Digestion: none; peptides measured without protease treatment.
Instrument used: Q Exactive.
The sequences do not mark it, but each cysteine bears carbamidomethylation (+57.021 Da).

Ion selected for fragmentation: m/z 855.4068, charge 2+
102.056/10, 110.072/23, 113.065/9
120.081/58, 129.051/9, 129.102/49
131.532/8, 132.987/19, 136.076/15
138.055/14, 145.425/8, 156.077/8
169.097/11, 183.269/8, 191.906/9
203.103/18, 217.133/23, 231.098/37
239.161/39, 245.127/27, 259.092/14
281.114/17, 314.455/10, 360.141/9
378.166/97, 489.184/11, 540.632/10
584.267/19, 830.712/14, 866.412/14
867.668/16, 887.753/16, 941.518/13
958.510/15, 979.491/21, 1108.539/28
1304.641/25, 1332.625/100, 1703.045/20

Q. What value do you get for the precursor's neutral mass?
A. 1708.799 Da [(m/z − 1.00728) × 2].

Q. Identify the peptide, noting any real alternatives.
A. TEEELEIRFNAPFD, 99%

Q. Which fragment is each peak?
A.
102.056: immonium E
120.081: immonium F
169.097: int(AP)
203.103: a2
217.133: int(PF-CO)
231.098: b2
245.127: int(PF)
259.092: int(EE)
281.114: y2
360.141: b3
378.166: y3
489.184: b4
584.267: b5-H2O
866.412: y7
979.491: y8
1108.539: y9
1304.641: a11
1332.625: b11

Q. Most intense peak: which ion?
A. Ion b11 is the peak at m/z 1332.625: the first 11 residues (TEEELEIRFNA), charge 1+.

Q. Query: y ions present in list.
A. y2, y3, y7, y8 and y9.